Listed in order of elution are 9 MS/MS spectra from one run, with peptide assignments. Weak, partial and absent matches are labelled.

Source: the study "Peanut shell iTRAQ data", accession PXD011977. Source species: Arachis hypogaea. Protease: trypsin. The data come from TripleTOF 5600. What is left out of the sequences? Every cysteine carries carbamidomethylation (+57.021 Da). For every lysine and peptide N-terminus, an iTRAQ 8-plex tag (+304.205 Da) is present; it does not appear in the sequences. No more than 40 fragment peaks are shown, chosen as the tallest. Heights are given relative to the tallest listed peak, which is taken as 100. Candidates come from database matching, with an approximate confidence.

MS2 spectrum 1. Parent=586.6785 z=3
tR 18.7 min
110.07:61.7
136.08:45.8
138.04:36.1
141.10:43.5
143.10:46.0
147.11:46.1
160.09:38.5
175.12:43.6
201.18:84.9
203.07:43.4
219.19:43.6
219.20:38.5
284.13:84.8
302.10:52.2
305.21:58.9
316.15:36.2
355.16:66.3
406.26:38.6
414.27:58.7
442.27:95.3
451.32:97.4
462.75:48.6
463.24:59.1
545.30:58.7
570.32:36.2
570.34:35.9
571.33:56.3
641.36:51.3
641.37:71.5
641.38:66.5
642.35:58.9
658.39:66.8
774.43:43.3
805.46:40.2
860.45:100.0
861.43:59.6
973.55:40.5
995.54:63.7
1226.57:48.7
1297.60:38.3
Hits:
1. TVSVNQFQVK, more likely than not
Neutral mass: 1757.014 Da
Marked peaks: {"y1": 451.32, "cleaved tag": 305.21, "b5": 805.46, "b1": 406.26}

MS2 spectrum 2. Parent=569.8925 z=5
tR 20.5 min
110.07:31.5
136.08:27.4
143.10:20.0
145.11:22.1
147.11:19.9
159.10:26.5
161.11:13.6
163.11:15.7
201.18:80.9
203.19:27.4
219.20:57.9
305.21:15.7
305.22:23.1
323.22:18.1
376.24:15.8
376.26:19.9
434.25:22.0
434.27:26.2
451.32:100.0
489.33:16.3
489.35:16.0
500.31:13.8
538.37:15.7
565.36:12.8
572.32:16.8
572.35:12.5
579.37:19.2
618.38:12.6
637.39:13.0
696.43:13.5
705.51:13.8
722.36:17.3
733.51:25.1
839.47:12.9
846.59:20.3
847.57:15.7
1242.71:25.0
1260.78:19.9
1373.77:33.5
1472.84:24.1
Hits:
1. ESSNETDAEQSSTQEILLQK, about even
Neutral mass: 2844.426 Da
Marked peaks: {"y1": 451.32, "b1": 434.25, "y2": 579.37, "b4": 722.36, "cleaved tag": 305.21}

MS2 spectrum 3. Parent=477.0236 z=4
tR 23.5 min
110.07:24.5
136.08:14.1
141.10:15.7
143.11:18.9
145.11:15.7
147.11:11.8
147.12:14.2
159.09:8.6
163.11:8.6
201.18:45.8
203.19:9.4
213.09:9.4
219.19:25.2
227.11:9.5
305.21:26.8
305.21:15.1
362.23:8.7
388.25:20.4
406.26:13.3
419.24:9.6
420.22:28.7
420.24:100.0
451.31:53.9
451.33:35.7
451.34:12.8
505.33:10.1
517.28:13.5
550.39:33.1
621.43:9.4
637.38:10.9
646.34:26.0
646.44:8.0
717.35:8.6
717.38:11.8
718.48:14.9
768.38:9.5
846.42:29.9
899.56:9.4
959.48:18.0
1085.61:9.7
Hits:
1. DPEAELIDPAVK, almost certain
Mods: only the fixed ones; Monoisotopic mass: 1904.0716 Da; Precursor error: -3.3 ppm; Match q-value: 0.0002; Neutral mass: 1904.065 Da
Marked peaks: {"b1": 420.24, "y1": 451.31, "y2": 550.39, "b5": 846.42, "b3": 646.34, "b6": 959.48, "cleaved tag": 305.21, "y4": 718.48, "b2": 517.28, "b4": 717.38, "y3": 621.43}

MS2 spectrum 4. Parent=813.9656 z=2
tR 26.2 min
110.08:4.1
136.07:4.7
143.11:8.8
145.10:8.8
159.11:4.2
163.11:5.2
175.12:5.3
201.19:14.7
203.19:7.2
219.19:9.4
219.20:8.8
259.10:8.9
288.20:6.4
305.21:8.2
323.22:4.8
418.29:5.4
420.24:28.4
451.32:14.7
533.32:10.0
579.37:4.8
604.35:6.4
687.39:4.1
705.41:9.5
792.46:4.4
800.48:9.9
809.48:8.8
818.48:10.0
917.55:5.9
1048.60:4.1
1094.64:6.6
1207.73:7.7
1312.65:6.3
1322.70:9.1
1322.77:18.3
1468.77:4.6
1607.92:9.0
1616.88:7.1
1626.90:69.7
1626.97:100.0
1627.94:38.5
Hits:
1. DIATIVMQK, highly likely
Mods: only the fixed ones; Monoisotopic mass: 1625.9636 Da; Precursor error: -28.8 ppm; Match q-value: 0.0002; Neutral mass: 1625.917 Da
Marked peaks: {"b1": 420.24, "y1": 451.32, "b5": 818.48, "b2": 533.32, "b5-H2O": 800.48, "b4": 705.41, "y4": 809.48, "cleaved tag": 305.21, "y8": 1207.73, "y7": 1094.64, "b3": 604.35, "b6": 917.55, "y2": 579.37, "y4-NH3": 792.46, "b7": 1048.60, "b4-H2O": 687.39}

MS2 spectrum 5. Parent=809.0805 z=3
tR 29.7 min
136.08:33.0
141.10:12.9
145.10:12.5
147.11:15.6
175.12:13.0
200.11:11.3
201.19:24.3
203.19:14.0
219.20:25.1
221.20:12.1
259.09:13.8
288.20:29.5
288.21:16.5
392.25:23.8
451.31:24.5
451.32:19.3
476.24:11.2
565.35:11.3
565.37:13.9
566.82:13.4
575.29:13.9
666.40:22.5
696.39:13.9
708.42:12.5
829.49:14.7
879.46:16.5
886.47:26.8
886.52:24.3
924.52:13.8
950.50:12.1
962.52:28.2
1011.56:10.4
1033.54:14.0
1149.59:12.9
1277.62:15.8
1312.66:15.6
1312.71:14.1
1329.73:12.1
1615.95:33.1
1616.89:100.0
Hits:
1. SPFGDAAQAAGYVGYTGGK, highly likely
Mods: only the fixed ones; Monoisotopic mass: 2424.2535 Da; Precursor error: -13.9 ppm; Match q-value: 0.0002; Neutral mass: 2424.220 Da
Marked peaks: {"Imm-Y": 136.08, "y6": 886.52, "b1": 392.25, "y4": 666.40, "y1": 451.32, "b6": 879.46, "y5": 829.49, "y3": 565.37, "b9": 1149.59, "b7": 950.50, "y11-H2O": 1329.73}

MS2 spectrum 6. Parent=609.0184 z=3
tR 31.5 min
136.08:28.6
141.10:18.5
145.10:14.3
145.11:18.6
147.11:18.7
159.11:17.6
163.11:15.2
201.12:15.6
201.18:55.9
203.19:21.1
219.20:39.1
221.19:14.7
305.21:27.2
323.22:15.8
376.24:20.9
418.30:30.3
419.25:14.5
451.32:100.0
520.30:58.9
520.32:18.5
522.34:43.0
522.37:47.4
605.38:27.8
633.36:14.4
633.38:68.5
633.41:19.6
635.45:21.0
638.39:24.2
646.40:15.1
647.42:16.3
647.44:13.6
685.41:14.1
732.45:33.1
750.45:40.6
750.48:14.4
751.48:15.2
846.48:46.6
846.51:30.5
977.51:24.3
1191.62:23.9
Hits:
1. AVYLPYESFK, highly likely
Mods: only the fixed ones; Monoisotopic mass: 1824.0283 Da; Precursor error: +2.8 ppm; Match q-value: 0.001; Neutral mass: 1824.033 Da
Marked peaks: {"y1": 451.32, "Imm-Y": 136.08, "cleaved tag": 305.21, "y5": 977.51, "b3": 638.39, "y3": 685.41}

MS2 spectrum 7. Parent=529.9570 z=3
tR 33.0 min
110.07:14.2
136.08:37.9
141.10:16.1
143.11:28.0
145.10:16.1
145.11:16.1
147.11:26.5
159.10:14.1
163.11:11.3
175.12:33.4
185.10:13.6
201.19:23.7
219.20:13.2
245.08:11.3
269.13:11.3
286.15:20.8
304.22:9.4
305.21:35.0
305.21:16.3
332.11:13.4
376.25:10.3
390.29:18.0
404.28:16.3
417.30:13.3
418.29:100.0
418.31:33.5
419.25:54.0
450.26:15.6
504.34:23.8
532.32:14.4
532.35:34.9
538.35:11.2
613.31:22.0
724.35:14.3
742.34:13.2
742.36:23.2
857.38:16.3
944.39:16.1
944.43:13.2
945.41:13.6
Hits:
1. LIISDEYFQR, almost certain
Mods: only the fixed ones; Monoisotopic mass: 1586.8611 Da; Precursor error: -7.5 ppm; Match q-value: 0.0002; Neutral mass: 1586.849 Da
Marked peaks: {"b1": 418.29, "Imm-Y": 136.08, "y1": 175.12, "y4": 613.31, "y2-NH3": 286.15, "a1": 390.29, "y6": 857.38, "cleaved tag": 305.21, "y5-H2O": 724.35, "y5": 742.34, "y7": 944.43}

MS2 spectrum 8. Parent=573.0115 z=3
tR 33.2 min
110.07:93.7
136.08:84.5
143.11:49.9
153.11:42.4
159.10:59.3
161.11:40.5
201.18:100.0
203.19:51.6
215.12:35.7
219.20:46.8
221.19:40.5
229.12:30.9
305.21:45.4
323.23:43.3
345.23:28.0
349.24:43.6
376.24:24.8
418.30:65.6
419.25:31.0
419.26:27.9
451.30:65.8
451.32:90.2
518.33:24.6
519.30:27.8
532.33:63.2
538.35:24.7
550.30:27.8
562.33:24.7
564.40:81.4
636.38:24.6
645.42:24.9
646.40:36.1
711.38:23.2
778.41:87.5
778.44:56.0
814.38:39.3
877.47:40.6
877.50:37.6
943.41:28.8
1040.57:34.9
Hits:
1. ASSLDVYLLK, almost certain
Mods: only the fixed ones; Monoisotopic mass: 1716.0283 Da; Precursor error: -9.1 ppm; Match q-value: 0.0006; Neutral mass: 1716.013 Da
Marked peaks: {"y1": 451.32, "Imm-Y": 136.08, "y2": 564.40, "b5": 778.44, "b6": 877.50, "b7": 1040.57, "b1": 376.24}

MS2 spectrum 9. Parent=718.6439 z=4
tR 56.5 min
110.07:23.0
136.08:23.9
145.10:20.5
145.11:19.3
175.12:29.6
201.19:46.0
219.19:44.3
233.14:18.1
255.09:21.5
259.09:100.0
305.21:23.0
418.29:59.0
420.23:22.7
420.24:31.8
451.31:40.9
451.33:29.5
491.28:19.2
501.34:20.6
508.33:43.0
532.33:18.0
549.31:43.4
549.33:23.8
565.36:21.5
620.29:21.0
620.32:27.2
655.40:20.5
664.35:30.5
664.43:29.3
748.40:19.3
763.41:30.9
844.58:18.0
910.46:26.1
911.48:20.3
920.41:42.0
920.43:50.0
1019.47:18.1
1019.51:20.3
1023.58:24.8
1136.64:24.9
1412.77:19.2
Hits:
1. IFVHGLGWDTTAETLTAVFGK, highly likely
Mods: only the fixed ones; Monoisotopic mass: 2870.5792 Da; Precursor error: -11.4 ppm; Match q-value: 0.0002; Neutral mass: 2870.546 Da
Marked peaks: {"b1": 418.29, "y1": 451.31, "y12-NH3++": 763.41, "b3": 664.43, "b2": 565.36, "y3": 655.40}